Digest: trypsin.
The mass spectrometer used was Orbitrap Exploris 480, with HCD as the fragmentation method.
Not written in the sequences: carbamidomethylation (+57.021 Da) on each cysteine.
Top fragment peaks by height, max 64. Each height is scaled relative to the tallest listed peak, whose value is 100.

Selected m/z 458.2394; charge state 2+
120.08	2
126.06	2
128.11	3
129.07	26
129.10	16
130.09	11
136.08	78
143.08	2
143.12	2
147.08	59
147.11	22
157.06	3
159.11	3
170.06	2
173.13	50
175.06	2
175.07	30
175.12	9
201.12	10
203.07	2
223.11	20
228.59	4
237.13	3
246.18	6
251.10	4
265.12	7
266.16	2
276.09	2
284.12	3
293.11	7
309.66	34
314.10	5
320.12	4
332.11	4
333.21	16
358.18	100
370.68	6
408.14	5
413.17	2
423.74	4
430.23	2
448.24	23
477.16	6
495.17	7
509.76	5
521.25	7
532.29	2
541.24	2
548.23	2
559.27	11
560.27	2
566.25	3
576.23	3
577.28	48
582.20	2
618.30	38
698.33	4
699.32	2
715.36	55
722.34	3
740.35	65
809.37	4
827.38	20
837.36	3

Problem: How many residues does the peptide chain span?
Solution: Peptide length = 8 residues.

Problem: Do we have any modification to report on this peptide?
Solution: No.

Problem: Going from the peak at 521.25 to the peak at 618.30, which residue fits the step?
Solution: The observed gap, 97.05, agrees with the residue mass of proline (P), 97.05.

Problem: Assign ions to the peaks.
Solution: 175.12 is y1 +R | 521.25 is y4 +CVS | 618.30 is y5 +P | 309.66 is y5²⁺ | 715.36 is y6 +P | 358.18 is y6²⁺ | 201.12 is b2 +TV | 698.33 is y6-NH3 | 173.13 is a2 | 541.24 is PPCVS internal

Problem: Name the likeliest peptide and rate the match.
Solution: TVPPCVSR
Confidence: very likely

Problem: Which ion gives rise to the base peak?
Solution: Ion: y6²⁺. m/z: 358.18. Corresponds to the last 6 residues (PPCVSR), charge 2+.